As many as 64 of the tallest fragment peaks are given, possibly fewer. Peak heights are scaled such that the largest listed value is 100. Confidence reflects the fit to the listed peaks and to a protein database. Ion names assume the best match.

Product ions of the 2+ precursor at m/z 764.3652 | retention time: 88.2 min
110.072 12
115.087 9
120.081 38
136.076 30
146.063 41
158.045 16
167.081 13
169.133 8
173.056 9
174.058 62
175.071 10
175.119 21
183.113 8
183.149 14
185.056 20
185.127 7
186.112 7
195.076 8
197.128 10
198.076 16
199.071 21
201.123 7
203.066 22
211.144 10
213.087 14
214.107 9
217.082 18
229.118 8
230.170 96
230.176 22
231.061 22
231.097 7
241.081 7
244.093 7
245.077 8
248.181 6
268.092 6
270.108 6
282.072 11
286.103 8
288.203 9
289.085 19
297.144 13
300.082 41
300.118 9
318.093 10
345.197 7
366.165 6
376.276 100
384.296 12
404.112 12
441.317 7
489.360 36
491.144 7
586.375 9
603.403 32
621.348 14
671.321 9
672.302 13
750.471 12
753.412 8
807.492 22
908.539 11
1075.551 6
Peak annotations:
- 376.276: y1 +K[TMT6plex]
- 489.360: y2 +L
- 603.403: y3 +N
- 750.471: y4 +F
- 807.492: y5 +G
- 908.539: y6 +T
- 174.058: b1 +[Acetyl]-M
- 289.085: b2 +D
- 404.112: b3 +D
- 491.144: b4 +S
- 586.375: y3-17
- 146.063: a1
- 300.082: int DDS-18
- 318.093: int DDS
- 120.081: imm. F
- 230.170: tag ion
Likeliest peptide: [Acetyl]-MDDSETGFNLK[TMT6plex]
Probability: 0.99
PTMs: acetylation on the N-terminus and a TMT 6/10/11-plex tag on K11 | Elemental formula: C62[13C]4H103N14[15N]O24S | Monoisotopic mass: 1526.7126 Da | Share of listed intensity explained: 50% | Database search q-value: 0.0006 | Protein match: Ceramide-1-phosphate transfer protein (CPTP, Q5TA50) | Residues: 1-11 | Species: Homo sapiens

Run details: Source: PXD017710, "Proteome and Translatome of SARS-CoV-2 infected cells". The sample analysed here came from Homo sapiens. Recorded for this sample: run type: fraction series; material: cells; fraction: 1. Proteins were digested with trypsin. The instrument was Q Exactive HF, and the fragmentation method was HCD.